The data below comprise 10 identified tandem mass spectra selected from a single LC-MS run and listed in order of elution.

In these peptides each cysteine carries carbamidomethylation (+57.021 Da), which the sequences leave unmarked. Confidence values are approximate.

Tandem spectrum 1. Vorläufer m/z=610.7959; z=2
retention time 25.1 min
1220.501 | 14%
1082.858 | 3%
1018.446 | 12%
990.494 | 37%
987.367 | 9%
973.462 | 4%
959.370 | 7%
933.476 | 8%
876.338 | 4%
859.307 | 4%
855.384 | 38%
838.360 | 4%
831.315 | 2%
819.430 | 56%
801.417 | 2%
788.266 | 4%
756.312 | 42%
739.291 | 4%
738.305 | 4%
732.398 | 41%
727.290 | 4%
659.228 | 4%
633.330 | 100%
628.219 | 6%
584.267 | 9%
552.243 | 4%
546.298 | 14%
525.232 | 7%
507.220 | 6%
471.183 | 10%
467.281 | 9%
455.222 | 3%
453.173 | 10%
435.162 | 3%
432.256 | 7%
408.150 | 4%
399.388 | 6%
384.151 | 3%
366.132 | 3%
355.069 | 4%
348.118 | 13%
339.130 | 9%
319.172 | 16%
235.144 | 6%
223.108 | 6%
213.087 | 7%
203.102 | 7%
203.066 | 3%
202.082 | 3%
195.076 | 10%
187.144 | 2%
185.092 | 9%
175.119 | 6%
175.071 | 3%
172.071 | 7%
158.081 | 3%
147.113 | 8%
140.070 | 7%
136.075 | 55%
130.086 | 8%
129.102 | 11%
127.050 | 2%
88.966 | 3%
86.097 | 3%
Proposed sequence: ETGNSVSNLGSR, very strong
Cleavages seen: 9 of 11
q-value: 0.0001
Taxon: Schistosoma mansoni
Stretches of unproven order: E1-T2, G10-S11
Ions assigned: immonium L/I = 86.10, int(GN) = 172.07, y1 = 175.12, int(NS) = 202.08, a2 = 203.10, b2-H2O = 213.09, y3 = 319.17, b4-H2O = 384.15, y4 = 432.26, b5-H2O = 471.18, y5 = 546.30, y6 = 633.33, y7 = 732.40, y8-H2O = 801.42, y8 = 819.43, y9 = 933.48, y10-NH3 = 973.46, y10 = 990.49

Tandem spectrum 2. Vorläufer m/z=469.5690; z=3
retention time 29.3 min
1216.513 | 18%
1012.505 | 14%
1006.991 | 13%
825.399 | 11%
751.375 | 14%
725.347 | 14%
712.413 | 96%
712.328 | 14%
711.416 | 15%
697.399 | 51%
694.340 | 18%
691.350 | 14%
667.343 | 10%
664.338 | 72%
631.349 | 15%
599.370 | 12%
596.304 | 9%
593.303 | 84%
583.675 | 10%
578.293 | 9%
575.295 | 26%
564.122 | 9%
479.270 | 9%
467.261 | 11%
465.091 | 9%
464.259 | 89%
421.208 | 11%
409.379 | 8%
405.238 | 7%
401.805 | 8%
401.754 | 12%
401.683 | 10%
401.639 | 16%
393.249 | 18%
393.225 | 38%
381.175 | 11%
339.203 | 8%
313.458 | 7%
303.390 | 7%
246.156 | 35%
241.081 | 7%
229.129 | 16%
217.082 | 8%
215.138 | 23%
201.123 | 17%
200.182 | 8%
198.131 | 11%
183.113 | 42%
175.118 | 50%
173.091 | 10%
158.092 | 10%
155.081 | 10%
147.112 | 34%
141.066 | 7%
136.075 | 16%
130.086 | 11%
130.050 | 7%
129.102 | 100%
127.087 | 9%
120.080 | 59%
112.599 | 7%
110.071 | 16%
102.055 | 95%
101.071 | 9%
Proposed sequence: EVKQEEAEAFAR, very strong
Cleavages seen: 6 of 11
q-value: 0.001
Stretches of unproven order: E1-E6
Ions assigned: immonium Q = 101.07, a1 = 102.06, immonium F = 120.08, y1-NH3 = 158.09, y1 = 175.12, a2 = 201.12, y2-NH3 = 229.13, y2 = 246.16, b3-H2O = 339.20, y3 = 393.23, y4 = 464.26, b4-H2O = 467.26, y5-H2O = 575.30, y5 = 593.30, b5-H2O = 596.30, y6 = 664.34, b6-H2O = 725.35

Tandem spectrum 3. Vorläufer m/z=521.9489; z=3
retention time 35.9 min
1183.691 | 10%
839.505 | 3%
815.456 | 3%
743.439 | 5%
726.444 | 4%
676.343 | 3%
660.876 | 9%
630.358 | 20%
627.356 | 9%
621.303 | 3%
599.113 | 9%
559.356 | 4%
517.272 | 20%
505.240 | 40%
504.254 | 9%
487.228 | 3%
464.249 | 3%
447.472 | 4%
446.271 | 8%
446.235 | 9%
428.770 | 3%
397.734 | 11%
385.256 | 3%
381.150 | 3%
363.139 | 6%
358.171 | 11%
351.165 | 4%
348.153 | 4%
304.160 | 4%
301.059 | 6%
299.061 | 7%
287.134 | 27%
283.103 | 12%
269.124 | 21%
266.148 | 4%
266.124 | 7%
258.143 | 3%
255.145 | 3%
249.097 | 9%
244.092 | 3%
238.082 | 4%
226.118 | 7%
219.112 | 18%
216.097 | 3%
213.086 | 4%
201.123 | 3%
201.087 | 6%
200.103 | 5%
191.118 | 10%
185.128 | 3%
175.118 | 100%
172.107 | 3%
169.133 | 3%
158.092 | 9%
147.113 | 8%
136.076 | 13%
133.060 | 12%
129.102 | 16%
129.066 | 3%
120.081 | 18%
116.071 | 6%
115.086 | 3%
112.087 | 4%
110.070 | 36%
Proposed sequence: DQHQAQVIEALRR, strong
Cleavages seen: 4 of 12
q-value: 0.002
Stretches of unproven order: D1-Q2, Q4-Q6, V7-R12
Ions assigned: immonium H = 110.07, immonium R-NH3 = 112.09, y1-NH3 = 158.09, y1 = 175.12, a2 = 216.10, b2 = 244.09, b3-H2O = 363.14, b3 = 381.15, y7^2 = 428.77, y5-NH3 = 627.36, y11^2 = 660.88, y7-NH3 = 839.51, y10 = 1183.69

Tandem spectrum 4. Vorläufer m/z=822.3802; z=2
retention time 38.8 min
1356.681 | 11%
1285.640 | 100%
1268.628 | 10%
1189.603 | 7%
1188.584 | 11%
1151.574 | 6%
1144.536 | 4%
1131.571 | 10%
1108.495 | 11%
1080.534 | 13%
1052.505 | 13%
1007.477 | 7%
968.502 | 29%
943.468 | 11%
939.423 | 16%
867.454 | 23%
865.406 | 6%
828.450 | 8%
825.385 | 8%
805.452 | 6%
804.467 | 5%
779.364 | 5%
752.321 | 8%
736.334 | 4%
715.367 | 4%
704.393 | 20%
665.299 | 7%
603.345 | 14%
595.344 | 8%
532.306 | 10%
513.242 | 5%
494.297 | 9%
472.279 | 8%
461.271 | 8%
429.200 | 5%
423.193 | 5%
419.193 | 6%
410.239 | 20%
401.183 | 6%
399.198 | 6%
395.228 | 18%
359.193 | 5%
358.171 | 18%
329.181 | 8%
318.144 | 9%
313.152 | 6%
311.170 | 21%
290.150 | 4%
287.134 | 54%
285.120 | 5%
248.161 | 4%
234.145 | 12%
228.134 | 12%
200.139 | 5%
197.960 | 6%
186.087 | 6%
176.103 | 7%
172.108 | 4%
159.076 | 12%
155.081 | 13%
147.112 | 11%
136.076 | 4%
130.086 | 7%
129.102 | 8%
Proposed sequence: ADIEAHDINELM(+15.99)EK, strong
Cleavages seen: 8 of 13
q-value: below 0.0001
Taxon: Schistosoma mansoni
Stretches of unproven order: A1-E4, N9-E10, M12-E13
Ions assigned: y1-H2O = 129.10, y1-NH3 = 130.09, y1 = 147.11, a2 = 159.08, y3-CH4SO = 359.19, y3 = 423.19, b4 = 429.20, y4-CH4SO = 472.28, y6-CH4SO = 715.37, b7 = 752.32, y6 = 779.36, y7-CH4SO = 828.45, b8 = 865.41, y8 = 1007.48, y9-CH4SO = 1080.53, b10 = 1108.50, y9 = 1144.54, y10-CH4SO = 1151.57
Apparently also in the isolation window: TGQAPGYTYTAANISK, 2+, precursor 821.91. Ions: y2 = 234.15, b3 = 287.13, b4 = 358.17, y4 = 461.27, y6 = 603.35, y7 = 704.39, b9 = 939.42, y9 = 968.50, y10 = 1131.57, y12 = 1285.64, y13 = 1356.68

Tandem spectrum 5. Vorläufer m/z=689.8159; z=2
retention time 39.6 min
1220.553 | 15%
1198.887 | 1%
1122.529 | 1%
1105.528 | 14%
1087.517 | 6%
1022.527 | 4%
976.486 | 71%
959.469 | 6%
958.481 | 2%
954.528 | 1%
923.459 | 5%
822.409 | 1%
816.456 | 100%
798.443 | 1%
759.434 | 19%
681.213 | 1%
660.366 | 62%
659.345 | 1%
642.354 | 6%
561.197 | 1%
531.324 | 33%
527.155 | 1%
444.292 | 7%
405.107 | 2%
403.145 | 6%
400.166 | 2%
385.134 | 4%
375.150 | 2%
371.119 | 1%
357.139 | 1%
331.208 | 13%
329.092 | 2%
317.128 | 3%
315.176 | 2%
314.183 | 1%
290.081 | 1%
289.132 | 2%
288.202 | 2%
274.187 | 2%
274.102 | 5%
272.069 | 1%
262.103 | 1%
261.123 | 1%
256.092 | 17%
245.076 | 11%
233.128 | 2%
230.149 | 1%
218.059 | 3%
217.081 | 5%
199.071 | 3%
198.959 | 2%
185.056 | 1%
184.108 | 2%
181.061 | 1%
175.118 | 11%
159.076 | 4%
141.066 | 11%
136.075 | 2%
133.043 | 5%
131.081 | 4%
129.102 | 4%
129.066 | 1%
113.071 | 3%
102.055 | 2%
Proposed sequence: GTDECGVESLGVR, very strong
Cleavages seen: 11 of 12
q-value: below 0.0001
Stretches of unproven order: G1-T2
Ions assigned: immonium E = 102.06, a2 = 131.08, immonium C(cam) = 133.04, b2-H2O = 141.07, b2 = 159.08, y1 = 175.12, int(TD-H2O) = 199.07, int(TD) = 217.08, int(CG) = 218.06, int(DE) = 245.08, b3-H2O = 256.09, int(EC-H2O) = 272.07, b3 = 274.10, y2 = 274.19, int(EC) = 290.08, y3-NH3 = 314.18, int(CGV) = 317.13, y3 = 331.21, a4 = 375.15, b4-H2O = 385.13, b4 = 403.15, int(DEC) = 405.11, y4 = 444.29, y5 = 531.32, y6-H2O = 642.35, y6 = 660.37, y7 = 759.43, y8-H2O = 798.44, y8 = 816.46, y9-H2O = 958.48, y9 = 976.49, y10-H2O = 1087.52, y10 = 1105.53, y11 = 1220.55

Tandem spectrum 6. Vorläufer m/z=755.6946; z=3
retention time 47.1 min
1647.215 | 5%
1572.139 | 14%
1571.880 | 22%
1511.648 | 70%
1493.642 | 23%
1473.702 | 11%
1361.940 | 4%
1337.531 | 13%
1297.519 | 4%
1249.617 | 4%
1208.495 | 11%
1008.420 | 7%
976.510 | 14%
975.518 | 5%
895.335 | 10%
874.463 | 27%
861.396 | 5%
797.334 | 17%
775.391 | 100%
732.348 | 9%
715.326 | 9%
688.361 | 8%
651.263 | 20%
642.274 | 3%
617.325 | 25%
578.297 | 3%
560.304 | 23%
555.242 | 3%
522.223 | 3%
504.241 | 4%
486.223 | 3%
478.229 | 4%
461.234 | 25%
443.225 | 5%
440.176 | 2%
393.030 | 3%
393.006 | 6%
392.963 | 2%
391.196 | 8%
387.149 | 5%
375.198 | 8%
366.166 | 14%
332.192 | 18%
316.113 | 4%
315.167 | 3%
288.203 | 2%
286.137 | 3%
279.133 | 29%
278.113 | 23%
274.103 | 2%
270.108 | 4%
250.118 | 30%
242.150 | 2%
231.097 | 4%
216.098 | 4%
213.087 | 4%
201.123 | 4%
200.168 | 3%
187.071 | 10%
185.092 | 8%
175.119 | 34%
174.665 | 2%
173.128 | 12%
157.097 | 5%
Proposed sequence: VGEEASLTETSGETVSQVEGGAK, strong
Cleavages seen: 10 of 22
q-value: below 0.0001
Taxon: Schistosoma mansoni
Stretches of unproven order: V1-G2, E4-A5, S6-E13, G20-K23
Ions assigned: b2 = 157.10, y2-NH3 = 201.12, int(SGE) = 274.10, b3 = 286.14, y4-NH3 = 315.17, int(GEE) = 316.11, y4 = 332.19, int(GEEA) = 387.15, y5-H2O = 443.23, y5 = 461.23, b5 = 486.22, b6-H2O = 555.24, y6 = 560.30, y7 = 688.36, y8 = 775.39, y9 = 874.46, y10 = 975.52

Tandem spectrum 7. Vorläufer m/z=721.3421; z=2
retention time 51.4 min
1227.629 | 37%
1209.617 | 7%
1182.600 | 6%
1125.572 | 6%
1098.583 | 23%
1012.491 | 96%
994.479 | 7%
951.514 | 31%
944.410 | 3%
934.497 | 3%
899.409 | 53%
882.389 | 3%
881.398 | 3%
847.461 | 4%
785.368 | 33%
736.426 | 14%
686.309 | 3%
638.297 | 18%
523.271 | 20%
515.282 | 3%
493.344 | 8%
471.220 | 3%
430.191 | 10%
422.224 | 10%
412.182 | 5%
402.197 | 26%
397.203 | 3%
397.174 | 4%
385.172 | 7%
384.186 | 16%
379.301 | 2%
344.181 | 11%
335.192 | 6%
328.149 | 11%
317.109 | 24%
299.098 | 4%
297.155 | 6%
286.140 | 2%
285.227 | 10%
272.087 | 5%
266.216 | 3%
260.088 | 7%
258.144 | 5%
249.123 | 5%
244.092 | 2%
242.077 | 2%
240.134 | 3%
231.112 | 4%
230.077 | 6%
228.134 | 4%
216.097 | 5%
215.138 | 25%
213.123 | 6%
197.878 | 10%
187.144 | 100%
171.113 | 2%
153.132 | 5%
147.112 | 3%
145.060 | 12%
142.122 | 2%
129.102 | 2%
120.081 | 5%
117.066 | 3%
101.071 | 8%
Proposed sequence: SGDGILNFDTSSTK, very strong
Cleavages seen: 11 of 13
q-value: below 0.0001
Taxon: Schistosoma mansoni
Stretches of unproven order: S1-G2, S12-T13
Ions assigned: a2 = 117.07, immonium F = 120.08, y1-H2O = 129.10, b2 = 145.06, y1 = 147.11, int(GI) = 171.11, int(LN) = 228.13, int(GDG) = 230.08, b3-H2O = 242.08, b3 = 260.09, int(DGI) = 286.14, b4-H2O = 299.10, b4 = 317.11, y3 = 335.19, a5 = 402.20, b5-H2O = 412.18, y4 = 422.22, b5 = 430.19, y5 = 523.27, y6 = 638.30, y7 = 785.37, y8-H2O = 881.40, y8-NH3 = 882.39, y8 = 899.41, y9-H2O = 994.48, y9 = 1012.49, y10 = 1125.57, y11 = 1182.60

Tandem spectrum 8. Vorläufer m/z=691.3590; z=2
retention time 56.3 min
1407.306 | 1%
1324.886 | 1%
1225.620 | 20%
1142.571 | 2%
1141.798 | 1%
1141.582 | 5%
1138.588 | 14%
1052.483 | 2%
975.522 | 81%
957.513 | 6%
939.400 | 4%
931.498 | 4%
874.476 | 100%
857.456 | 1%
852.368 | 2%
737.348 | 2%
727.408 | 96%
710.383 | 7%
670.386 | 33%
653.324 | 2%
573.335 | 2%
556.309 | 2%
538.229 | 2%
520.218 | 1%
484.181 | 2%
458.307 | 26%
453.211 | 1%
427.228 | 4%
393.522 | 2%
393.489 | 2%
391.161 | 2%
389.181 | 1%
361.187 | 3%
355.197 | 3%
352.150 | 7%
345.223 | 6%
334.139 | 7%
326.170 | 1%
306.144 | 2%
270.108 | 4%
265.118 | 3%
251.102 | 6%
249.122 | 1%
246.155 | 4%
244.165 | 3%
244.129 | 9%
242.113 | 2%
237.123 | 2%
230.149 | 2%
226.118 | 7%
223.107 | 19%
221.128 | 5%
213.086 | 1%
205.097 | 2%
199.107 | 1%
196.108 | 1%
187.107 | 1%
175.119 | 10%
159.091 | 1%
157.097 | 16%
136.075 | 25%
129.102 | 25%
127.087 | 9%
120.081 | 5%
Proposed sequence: GVSYTFGPDIVAR, very strong
Cleavages seen: 11 of 12
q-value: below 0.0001
Taxon: Schistosoma mansoni
Stretches of unproven order: G1-V2
Ions assigned: immonium F = 120.08, a2 = 129.10, immonium Y = 136.08, b2 = 157.10, y1 = 175.12, int(VS) = 187.11, int(FG) = 205.10, int(PD) = 213.09, int(TF-CO) = 221.13, int(SY-CO) = 223.11, b3-H2O = 226.12, int(YT-CO) = 237.12, b3 = 244.13, y2 = 246.16, int(TF) = 249.12, int(SY) = 251.10, int(YT) = 265.12, int(GPD) = 270.11, int(TFG) = 306.14, int(PDI) = 326.17, int(SYT-H2O) = 334.14, y3 = 345.22, int(SYT) = 352.15, b4-H2O = 389.18, y4 = 458.31, y5-NH3 = 556.31, y5 = 573.34, y6 = 670.39, y7-NH3 = 710.38, y7 = 727.41, y8-NH3 = 857.46, y8 = 874.48, y9-H2O = 957.51, y9 = 975.52, y10 = 1138.59, y11 = 1225.62
Apparently also in the isolation window: EGEWVSM(+15.99)SVISDGSYDAPK, 3+, precursor 691.64. Ions: y2 = 244.17, y7 = 737.35, y8 = 852.37, y9 = 939.40, y10 = 1052.48

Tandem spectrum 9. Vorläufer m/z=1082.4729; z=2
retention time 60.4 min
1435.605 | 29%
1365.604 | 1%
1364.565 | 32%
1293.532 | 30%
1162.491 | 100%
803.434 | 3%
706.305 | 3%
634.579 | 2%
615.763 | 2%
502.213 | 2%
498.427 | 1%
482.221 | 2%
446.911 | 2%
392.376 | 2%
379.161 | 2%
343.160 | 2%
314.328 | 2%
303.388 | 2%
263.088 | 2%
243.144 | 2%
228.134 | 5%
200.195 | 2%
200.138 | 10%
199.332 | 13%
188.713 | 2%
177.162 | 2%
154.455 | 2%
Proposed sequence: NIDGTDIAAMPETEWQGCR, strong
Cleavages seen: 7 of 18
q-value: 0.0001
Stretches of unproven order: N1-I2, G4-I7, P11-E14, W15-R19
Ions assigned: a2 = 200.14, b2 = 228.13, b3 = 343.16, y5 = 706.31, y9 = 1162.49, y10 = 1293.53, y11 = 1364.57, y12 = 1435.61

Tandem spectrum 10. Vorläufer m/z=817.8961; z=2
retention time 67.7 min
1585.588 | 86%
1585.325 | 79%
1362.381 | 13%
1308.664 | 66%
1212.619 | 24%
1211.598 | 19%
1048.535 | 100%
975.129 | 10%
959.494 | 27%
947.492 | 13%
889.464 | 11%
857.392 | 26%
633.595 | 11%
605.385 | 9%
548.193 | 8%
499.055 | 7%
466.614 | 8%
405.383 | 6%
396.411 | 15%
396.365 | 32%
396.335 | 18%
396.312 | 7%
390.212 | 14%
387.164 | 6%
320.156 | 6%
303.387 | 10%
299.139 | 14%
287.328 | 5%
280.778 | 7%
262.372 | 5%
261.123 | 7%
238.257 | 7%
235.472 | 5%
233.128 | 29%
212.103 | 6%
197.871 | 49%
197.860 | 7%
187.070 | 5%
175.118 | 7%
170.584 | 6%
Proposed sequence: YYPYTESGLSWLR, strong
Cleavages seen: 5 of 12
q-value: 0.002
Taxon: Schistosoma mansoni
Stretches of unproven order: E6-L12
Ions assigned: y1 = 175.12, a2 = 299.14, y8 = 947.49, y9 = 1048.54, y10 = 1211.60, y11 = 1308.66

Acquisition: The sample was sourced from Schistosoma mansoni. Reanalysis of shotgun proteomics data from dissected esophageal fragments of adult Schistosoma mansoni worms, aimed at characterising esophageal gland proteins (such as MEG proteins) as potential vaccine antigens. The original design compared esophageal fragments with the posterior male body as a reference proteome. Sample conditions: material: esophageal fragment of adult worm; time: adult, 45 days after mouse infection. Digestion: trypsin. Data acquired on Q Exactive HF.